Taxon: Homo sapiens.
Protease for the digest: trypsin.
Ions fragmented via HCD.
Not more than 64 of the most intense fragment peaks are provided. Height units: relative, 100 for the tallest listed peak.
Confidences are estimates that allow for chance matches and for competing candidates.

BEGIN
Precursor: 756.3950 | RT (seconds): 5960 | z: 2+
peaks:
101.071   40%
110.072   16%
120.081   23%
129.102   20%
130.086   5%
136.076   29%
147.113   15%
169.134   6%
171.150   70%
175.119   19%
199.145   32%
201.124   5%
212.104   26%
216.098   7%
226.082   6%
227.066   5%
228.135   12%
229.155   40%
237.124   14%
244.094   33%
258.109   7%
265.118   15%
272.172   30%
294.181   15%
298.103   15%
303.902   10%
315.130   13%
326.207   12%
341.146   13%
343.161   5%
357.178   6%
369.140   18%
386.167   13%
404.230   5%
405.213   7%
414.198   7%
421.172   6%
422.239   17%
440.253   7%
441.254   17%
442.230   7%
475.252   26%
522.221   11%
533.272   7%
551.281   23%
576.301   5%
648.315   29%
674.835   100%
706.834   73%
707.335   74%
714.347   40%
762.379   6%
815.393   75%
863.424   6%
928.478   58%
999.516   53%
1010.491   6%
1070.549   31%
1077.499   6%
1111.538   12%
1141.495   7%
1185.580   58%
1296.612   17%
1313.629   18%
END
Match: VVQDAALTYQ[Deamidated]QFK, 99%
Mods: deamidation on Q10 | Monoisotopic mass: 1510.7668 Da | Precursor error: +5.7 ppm | Explained intensity: 59% | Bonds covered: 11 of 12 | Source protein: Envoplakin (EVPL, Q92817) | Location: 744-756 | Measured neutral mass: 1510.775 Da
Fragment ions: imm(Q) at 101.071, imm(F) at 120.081, y1-H2O at 129.102, y1-NH3 at 130.086, imm(Y) at 136.076, y1 at 147.113, a2 at 171.150, b2 at 199.145, internal QD-CO at 216.098, internal VQ at 228.135, internal TY-CO at 237.124, internal QD at 244.094, internal Q[Deamidated]Q at 258.109, internal TY at 265.118, y2 at 294.181, internal QDA at 315.130, internal VQD at 343.161, internal QDAA at 386.167, y3-H2O at 404.230, y3-NH3 at 405.213, internal VQDA at 414.198, internal YQ[Deamidated]Q at 421.172, y3 at 422.239, b4 at 442.230, internal TYQ[Deamidated]Q at 522.221, y4-H2O at 533.272, y4 at 551.281, y11-H2O^2+ at 648.315, y5 at 714.347, y6 at 815.393, y7 at 928.478, y8 at 999.516, y9 at 1070.549, y10 at 1185.580, y11-NH3 at 1296.612, y11 at 1313.629